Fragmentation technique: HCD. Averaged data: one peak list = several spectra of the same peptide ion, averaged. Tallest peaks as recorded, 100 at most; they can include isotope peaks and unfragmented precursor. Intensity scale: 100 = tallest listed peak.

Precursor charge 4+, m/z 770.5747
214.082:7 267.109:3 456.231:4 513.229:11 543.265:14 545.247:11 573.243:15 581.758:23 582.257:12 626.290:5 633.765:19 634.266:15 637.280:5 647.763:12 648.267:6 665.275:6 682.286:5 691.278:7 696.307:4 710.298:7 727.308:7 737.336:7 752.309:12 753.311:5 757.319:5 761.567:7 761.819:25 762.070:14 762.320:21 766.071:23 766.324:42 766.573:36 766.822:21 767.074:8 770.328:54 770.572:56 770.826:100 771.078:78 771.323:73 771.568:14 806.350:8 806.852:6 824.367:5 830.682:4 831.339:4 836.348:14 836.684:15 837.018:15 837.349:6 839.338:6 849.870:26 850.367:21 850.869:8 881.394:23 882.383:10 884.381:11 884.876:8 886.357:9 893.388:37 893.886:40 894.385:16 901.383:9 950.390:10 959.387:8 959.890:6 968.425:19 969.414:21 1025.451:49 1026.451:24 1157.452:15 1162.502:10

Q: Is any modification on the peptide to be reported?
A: No.

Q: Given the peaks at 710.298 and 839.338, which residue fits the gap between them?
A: The gap amounts to 129.040; the matching residue is glutamate (E) at residue mass 129.043.

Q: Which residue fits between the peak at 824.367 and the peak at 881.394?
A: It works out to 57.027, which fits glycine (G) (residue mass 57.021).

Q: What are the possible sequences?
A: SSGFGHHESSSGHSSGYTQHGSGSGHSSGHR (firm)

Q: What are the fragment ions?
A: b3-H2O at 214.082, int(HE) at 267.109, y4 at 456.231, y11^2 at 513.229, y5 at 543.265, a6 at 545.247, b6 at 573.243, y12^2 at 581.758, y12^2+i at 582.257, y13-NH3^2 at 637.280, b13^2 at 647.763, b13^2+i at 648.267, b14-H2O^2 at 682.286, b14^2 at 691.278, y14^2 at 696.307, b7 at 710.298, y7 at 737.336, precursor-H2O^4 at 766.071, precursor-NH3^4 at 766.324, precursor-NH3^4+i at 766.573, precursor-NH3^4+2i at 766.822, precursor-NH3^4+3i at 767.074, precursor^4 at 770.572, precursor^4+i at 770.826, precursor^4+2i at 771.078, precursor^4+3i at 771.323, y16^2 at 806.350, y16^2+i at 806.852, y8 at 824.367, y25^3 at 836.348, y25^3+i at 836.684, y25^3+2i at 837.018, y25^3+3i at 837.349, b8 at 839.338, y17^2 at 849.870, y17^2+i at 850.367, y17^2+2i at 850.869, y9 at 881.394, y9+i at 882.383, y18-H2O^2 at 884.381, y18-H2O^2+i at 884.876, b18-H2O^2 at 886.357, y18^2 at 893.388, y18^2+i at 893.886, y18^2+2i at 894.385, b19^2 at 959.387, b19^2+i at 959.890, y10 at 968.425, y10+i at 969.414, y11 at 1025.451, y11+i at 1026.451, b12 at 1157.452, y12 at 1162.502

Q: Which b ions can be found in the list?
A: b6, b7, b8, b12, b13, b14 and b19.

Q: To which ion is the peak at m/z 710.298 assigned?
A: The peak at m/z 710.298 is assigned to b7, which represents the first 7 residues (SSGFGHH), charge 1+.